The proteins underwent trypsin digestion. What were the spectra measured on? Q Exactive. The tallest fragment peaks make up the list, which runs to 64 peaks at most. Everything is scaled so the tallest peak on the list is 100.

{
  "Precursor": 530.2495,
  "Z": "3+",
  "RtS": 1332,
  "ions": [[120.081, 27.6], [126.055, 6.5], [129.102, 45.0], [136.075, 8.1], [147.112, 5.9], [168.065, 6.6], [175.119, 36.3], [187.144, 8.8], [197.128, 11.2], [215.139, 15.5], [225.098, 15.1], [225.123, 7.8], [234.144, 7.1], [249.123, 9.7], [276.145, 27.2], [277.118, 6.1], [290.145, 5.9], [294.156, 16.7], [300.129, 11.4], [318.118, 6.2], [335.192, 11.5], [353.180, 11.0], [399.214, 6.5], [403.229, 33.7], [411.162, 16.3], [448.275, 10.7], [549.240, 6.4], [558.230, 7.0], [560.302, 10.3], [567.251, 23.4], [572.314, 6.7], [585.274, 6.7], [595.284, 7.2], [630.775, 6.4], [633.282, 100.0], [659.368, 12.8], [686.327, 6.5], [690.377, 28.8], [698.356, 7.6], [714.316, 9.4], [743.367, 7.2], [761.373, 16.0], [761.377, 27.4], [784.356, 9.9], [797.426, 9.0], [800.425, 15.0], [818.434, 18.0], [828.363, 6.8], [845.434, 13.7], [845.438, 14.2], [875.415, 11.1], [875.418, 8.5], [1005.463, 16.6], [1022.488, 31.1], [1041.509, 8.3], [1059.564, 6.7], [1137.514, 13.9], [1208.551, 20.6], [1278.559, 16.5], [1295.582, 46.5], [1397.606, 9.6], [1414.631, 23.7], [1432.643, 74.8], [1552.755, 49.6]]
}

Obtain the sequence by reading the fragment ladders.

For precursor m/z 530.2495 and charge 3+: neutral mass 1587.727 Da.

y ions, from the C-terminus, starting at water plus a proton (19.018):
y1 175.119: +156.101 = R
y2 290.145: +115.026 = D
y3 403.229: +113.084 = L/I
y5 633.282: +230.053 = maybe D + D
y6 761.377: +128.095 = K
y7 875.418: +114.041 = N
y8 1022.488: +147.070 = F
y9 1137.514: +115.026 = D
y10 1208.551: +71.037 = A
y11 1295.582: +87.031 = S
y12 1432.643: +137.061 = H
Mass difference, last y ion to MH+: 156.09 = a gap that fits R, or G + V (order open)

Beginning at a proton (1.007), read the b ions from the N-terminus:
b(n) 294.156: +293.149 = a gap that fits H + R (order open)
b(n) 567.251: +273.095 = a gap that fits S + W (order open)
b(n) 714.316: +147.065 = F
b(n) 828.363: +114.047 = N
b(n) 1414.631: +586.268 = a gap, not read here
Delta mass, final b ion to full peptide (MH+ minus water): 156.09 = R

Reading, N- to C-terminus: <156.09>HSADFNK<230.053>LDR (unresolved stretches are given as masses). L stands for leucine or isoleucine, which have the same mass.

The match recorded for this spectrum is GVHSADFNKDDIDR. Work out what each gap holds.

- GV: calculated 156.090, observed 156.09
- DD: calculated 230.054, observed 230.053
Total: 1587.728 Da calculated, 1587.727 Da from the precursor.

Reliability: 99%
Ion assignments: 175.12 -> y1, 290.15 -> y2, 403.23 -> y3, 633.28 -> y5, 761.38 -> y6, 875.42 -> y7, 1022.49 -> y8, 1137.51 -> y9, 1208.55 -> y10, 1295.58 -> y11, 1432.64 -> y12, 294.16 -> b3, 567.25 -> b6, 714.32 -> b7, 828.36 -> b8, 1414.63 -> b13, 743.37 -> y6-H2O, 1005.46 -> y8-NH3, 1278.56 -> y11-NH3, 276.15 -> b3-H2O, 549.24 -> b6-H2O, 1397.61 -> b13-NH3, 129.10 -> a2, 686.33 -> a7, 225.10 -> int HS, 411.16 -> int HSAD, 120.08 -> Imm-F
Apparently also in the isolation window: ELQNQLTSK, 2+, precursor 530.78. Ions: 147.11 -> y1, 234.14 -> y2, 335.19 -> y3, 448.28 -> y4, 690.38 -> y6, 818.43 -> y7